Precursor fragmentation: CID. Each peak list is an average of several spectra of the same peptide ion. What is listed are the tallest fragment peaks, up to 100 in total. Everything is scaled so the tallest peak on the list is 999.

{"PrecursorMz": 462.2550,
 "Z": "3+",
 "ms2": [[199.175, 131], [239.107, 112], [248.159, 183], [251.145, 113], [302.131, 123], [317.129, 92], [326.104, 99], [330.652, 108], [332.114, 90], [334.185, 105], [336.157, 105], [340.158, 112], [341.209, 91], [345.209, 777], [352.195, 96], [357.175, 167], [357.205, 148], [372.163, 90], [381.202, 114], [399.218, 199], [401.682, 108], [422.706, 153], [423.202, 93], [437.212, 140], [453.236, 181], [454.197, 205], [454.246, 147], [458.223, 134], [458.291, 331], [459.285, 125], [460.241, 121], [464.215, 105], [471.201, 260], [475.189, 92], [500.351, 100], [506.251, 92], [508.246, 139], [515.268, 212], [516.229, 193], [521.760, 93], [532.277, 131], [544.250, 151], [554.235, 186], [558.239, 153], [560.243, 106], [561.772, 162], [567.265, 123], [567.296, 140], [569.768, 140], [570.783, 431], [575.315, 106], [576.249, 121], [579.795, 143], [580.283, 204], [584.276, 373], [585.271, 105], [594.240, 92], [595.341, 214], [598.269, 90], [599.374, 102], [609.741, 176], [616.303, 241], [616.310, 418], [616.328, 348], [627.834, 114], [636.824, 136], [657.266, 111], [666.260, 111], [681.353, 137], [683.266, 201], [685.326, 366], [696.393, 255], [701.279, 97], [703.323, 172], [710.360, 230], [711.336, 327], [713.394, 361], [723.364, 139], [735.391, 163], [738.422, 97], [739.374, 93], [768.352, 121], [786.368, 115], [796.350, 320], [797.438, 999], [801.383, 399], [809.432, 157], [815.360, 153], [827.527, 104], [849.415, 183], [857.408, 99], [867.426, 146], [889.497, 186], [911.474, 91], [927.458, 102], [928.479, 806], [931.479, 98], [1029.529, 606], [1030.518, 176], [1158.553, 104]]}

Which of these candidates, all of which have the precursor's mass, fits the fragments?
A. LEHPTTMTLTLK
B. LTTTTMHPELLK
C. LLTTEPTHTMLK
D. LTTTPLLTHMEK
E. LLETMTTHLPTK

E, sequence LLETMTTHLPTK.

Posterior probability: 99%
Fragment assignments:
* 248.16 = y2+ +TK
* 345.21 = y3+ +P
* 458.29 = y4+ +L
* 595.34 = y5+ +H
* 696.39 = y6+ +T
* 797.44 = y7+ +T
* 399.22 = y7++
* 928.48 = y8+ +M
* 1029.53 = y9+ +T
* 515.27 = y9++
* 1158.55 = y10+ +E
* 579.80 = y10++
* 927.46 = b8+
* 464.22 = b8++
* 911.47 = y8-NH3+
* 506.25 = y9-H2O++
* 570.78 = y10-H2O++
* 199.18 = a2+
* 334.19 = THL-H2O internal
* 340.16 = TTH internal
* 352.20 = THL internal
* 453.24 = TTHL internal
* 471.20 = MTTH internal
* 1030.52 = y9+ isotope